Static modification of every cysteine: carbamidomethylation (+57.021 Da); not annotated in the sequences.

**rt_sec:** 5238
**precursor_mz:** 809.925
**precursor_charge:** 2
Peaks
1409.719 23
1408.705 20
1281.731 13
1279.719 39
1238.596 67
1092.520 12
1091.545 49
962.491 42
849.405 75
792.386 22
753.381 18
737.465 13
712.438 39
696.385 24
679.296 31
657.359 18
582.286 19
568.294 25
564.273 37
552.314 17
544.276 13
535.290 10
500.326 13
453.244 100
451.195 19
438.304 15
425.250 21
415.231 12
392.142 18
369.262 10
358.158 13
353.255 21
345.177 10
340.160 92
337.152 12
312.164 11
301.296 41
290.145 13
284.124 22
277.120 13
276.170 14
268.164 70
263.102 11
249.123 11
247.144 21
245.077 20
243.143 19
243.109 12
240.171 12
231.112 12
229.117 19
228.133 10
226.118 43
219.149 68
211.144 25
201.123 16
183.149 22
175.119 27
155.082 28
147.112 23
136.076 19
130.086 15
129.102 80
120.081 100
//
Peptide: IPGIFELGISSQSDR
Certainty: high, 99%
Also possible: none found
Chemical formula: C71H115N19O24
Theoretical neutral mass: 1617.8362 Da
Backbone bonds with an ion: 11 of 14
Source protein: Complement component C8 beta chain (C8B, P07358)
Residues: 260-274
Neutral mass: 1617.835 Da
Matched peaks: immonium F at 120.081; y(8) at 849.405; b(3) at 268.164; y(11) at 1238.596; y(10) at 1091.545; y(9) at 962.491; y(6) at 679.296; y(1) at 175.119; b(2) at 211.144; y(13)+i at 1409.719; y(7) at 792.386; a(2) at 183.149; y(13) at 1408.705; y(14)(2+) at 753.381; b(6) at 657.359; internal-PGIFE at 544.276; y(2) at 290.145; internal-PGIF at 415.231; a(3) at 240.171; internal-GISS at 345.177

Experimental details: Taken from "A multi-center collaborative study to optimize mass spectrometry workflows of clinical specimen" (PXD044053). Sample source (organism): Homo sapiens. Digestion protease: trypsin. Fragmentation was done with HCD.